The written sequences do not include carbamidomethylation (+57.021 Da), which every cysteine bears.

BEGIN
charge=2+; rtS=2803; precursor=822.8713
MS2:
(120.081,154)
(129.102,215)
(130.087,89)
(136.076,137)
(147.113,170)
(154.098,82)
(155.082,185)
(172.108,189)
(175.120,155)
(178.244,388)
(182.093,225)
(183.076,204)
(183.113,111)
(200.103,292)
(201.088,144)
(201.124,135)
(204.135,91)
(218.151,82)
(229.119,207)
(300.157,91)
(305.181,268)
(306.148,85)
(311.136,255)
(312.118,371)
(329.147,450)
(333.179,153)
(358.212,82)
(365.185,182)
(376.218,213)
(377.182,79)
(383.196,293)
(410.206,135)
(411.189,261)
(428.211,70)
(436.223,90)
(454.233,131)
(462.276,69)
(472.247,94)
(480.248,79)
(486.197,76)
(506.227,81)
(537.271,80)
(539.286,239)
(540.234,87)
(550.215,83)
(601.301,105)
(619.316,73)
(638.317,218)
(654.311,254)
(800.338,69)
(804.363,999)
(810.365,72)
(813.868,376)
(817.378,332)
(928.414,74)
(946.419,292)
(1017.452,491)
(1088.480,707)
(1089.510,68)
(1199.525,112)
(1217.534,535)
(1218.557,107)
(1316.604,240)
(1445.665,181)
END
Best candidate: QAEVEAAEYDYASAK 0.99
Molecular formula: C71H105N17O28; Explained intensity: 66%; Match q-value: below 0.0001; Taxon: Moorella thermoacetica; Neutral mass: 1643.728 Da; Stretches of unproven order: Q1-A2
Marked peaks: 147.11 y1, 218.15 y2, 305.18 y3, 376.22 y4, 539.29 y5, 654.31 y6, 817.38 y7, 946.42 y8, 1017.45 y9, 1088.48 y10, 1217.53 y11, 1316.60 y12, 1445.67 y13, 200.10 b2, 329.15 b3, 428.21 b4, 129.10 y1-H2O, 130.09 y1-NH3, 201.12 y2-NH3, 358.21 y4-H2O, 800.34 y7-NH3, 928.41 y8-H2O, 1199.53 y11-H2O, 182.09 b2-H2O, 183.08 b2-NH3, 311.14 b3-H2O, 312.12 b3-NH3, 410.21 b4-H2O, 411.19 b4-NH3, 540.23 b5-NH3, 810.37 b8-H2O, 172.11 a2, 813.87 precursor-H2O^2+, 201.09 int AE, 229.12 int EV, 300.16 int AEV, 136.08 immonium Y

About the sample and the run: Derived from Moorella thermoacetica ATCC 39073. Sample details: strain: ATCC 39073. The protease used was trypsin. Instrument and fragmentation method: Orbitrap Fusion Lumos, HCD.